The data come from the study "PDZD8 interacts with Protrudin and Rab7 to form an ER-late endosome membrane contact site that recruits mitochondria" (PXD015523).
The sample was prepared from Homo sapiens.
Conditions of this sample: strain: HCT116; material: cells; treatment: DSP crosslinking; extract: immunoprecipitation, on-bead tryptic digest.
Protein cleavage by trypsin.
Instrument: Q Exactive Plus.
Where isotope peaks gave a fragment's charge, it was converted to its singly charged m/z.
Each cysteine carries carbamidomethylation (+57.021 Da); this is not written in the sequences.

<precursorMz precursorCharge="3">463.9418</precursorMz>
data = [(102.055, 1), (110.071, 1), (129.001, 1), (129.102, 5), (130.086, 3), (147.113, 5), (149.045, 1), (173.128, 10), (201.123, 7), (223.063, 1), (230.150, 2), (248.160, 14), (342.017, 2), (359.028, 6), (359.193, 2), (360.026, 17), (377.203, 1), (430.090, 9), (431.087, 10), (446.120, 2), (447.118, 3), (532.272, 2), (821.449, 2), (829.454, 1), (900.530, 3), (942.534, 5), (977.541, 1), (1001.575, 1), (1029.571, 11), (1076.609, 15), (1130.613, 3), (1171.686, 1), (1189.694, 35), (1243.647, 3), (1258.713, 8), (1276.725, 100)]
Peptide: ISIVRPFSIETK
Probability: 0.99
Elemental formula: C64H108N16O18 | Monoisotopic mass: 1388.8028 Da | Intensity explained: 72% | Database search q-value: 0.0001
Peak assignments: y1 = 147.11, y2 = 248.16, y3 = 377.20, y8 = 977.54, y9 = 1076.61, y10 = 1189.69, y11 = 1276.73, b2 = 201.12, b8 = 900.53, y1-H2O = 129.10, y1-NH3 = 130.09, y2-H2O = 230.15, y3-H2O = 359.19, y10-H2O = 1171.69, y11-H2O = 1258.71, a2 = 173.13, immonium E = 102.06